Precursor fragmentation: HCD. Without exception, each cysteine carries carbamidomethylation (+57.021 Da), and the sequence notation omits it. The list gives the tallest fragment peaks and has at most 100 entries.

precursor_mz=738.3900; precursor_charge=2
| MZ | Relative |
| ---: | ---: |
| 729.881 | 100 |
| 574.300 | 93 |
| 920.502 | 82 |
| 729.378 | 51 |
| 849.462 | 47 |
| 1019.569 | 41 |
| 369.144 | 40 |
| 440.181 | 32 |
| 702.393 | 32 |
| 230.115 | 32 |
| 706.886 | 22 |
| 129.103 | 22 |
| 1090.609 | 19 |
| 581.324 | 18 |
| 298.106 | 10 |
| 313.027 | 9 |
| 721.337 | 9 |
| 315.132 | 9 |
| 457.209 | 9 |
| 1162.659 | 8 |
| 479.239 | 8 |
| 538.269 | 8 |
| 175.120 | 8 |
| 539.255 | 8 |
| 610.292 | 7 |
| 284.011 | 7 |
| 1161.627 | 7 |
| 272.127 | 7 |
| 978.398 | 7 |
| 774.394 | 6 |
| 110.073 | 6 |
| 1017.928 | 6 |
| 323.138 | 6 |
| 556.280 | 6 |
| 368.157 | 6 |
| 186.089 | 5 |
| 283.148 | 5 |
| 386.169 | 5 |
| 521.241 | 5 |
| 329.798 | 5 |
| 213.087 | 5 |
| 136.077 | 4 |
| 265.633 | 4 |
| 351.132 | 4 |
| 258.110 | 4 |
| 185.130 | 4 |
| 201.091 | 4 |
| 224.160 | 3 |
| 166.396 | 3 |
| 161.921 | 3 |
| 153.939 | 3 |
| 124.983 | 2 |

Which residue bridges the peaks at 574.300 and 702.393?
The match is lysine (K): gap 128.093, residue mass 128.095.

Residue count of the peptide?
14 amino acid residues.

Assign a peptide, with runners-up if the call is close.
QGEAAVAFKPTSNR
Match confidence: firm

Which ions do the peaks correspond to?
729.881 = parent-NH3++ | 574.300 = y5 | 920.502 = y8 | 729.378 = parent-H2O++ | 849.462 = y7 | 1019.569 = y9 | 369.144 = b4-NH3 | 440.181 = b5-NH3 | 702.393 = y6 | 1090.609 = y10 | 581.324 = y11++ | 298.106 = b3-NH3 | 315.132 = b3 | 457.209 = b5 | 538.269 = b6-H2O | 175.120 = y1 | 539.255 = b6-NH3 | 610.292 = b7-NH3 | 272.127 = internal EAA | 774.394 = b8 | 556.280 = b6 | 368.157 = b4-H2O | 186.089 = b2 | 386.169 = b4 | 258.110 = internal GEA